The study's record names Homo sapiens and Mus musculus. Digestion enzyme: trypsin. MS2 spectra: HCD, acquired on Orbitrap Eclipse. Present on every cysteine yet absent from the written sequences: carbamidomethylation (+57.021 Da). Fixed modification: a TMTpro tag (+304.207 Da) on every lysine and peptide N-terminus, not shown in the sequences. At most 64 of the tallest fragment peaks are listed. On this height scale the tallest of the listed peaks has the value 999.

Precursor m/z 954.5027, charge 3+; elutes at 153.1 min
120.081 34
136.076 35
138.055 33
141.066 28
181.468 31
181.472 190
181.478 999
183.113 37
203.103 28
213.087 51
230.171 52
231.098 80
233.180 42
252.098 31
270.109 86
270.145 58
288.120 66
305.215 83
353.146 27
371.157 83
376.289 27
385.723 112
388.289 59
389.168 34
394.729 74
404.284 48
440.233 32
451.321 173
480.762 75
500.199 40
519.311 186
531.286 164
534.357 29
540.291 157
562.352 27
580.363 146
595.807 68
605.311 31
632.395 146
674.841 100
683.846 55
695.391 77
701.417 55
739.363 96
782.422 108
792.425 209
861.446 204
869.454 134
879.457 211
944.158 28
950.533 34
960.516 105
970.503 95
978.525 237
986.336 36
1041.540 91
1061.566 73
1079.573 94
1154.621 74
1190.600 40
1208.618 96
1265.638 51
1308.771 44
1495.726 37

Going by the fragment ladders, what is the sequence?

The 3+ precursor at m/z 954.5027 corresponds to a neutral mass of 2860.486 Da.

The y ions, taken from the C-terminus, build up from water plus a proton (19.018):
y1 451.321: +432.303 = K(+304.21)
y2 580.363: +129.042 = E
y3 695.391: +115.028 = D
y4 782.422: +87.031 = S
y5 869.454: +87.032 = S
y6 970.503: +101.049 = T
y7 1041.540: +71.037 = A
y8 1154.621: +113.081 = L/I
The gap from the last y ion to the whole peptide (MH+) is 1706.87, which corresponds to an unresolved gap

For the b series, read from the N-terminus and start from a proton (1.007):
b1 404.284: +403.277 = V with the terminal +304.21
b2 519.311: +115.027 = D
b3 632.395: +113.084 = L/I
b4 792.425: +160.030 = C(+57.02)
b5 879.457: +87.032 = S
b6 978.525: +99.068 = V
b7 1079.573: +101.048 = T
b8 1208.618: +129.045 = E
b9 1265.638: +57.020 = G
b11 1495.726: +230.088 = a gap that fits E + T (order open)

Given the precursor mass, the b ion at 1495.726 and the y ion at 1154.621 break bonds that are 212.15 apart: a gap that fits L/I + V (order open)

Combined: VDLCSVTEG(230.088 Da)(212.15 Da)LATSSDEK. These steps give only the mass of each gap. L is written for L/I.

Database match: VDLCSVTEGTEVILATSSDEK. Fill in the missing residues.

230.088 Da is TE, whose residues add up to 230.090.
212.15 Da is VI, whose residues add up to 212.152.
Total: 2860.487 Da calculated, 2860.486 Da from the precursor.

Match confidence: 99%
Identified fragments:
- 451.32: y1
- 580.36: y2
- 695.39: y3
- 782.42: y4
- 869.45: y5
- 970.50: y6
- 1041.54: y7
- 1154.62: y8
- 404.28: b1
- 519.31: b2
- 632.40: b3
- 792.43: b4
- 879.46: b5
- 978.53: b6
- 1079.57: b7
- 1208.62: b8
- 1265.64: b9
- 1495.73: b11
- 562.35: y2-H2O
- 861.45: b5-H2O
- 960.52: b6-H2O
- 1061.57: b7-H2O
- 1190.60: b8-H2O
- 376.29: a1
- 950.53: a6
- 203.10: TE-CO internal
- 213.09: TE-H2O internal
- 231.10: TE internal
- 270.11: TEG-H2O internal
- 288.12: TEG internal
- 389.17: TEGT internal
- 305.22: tag ion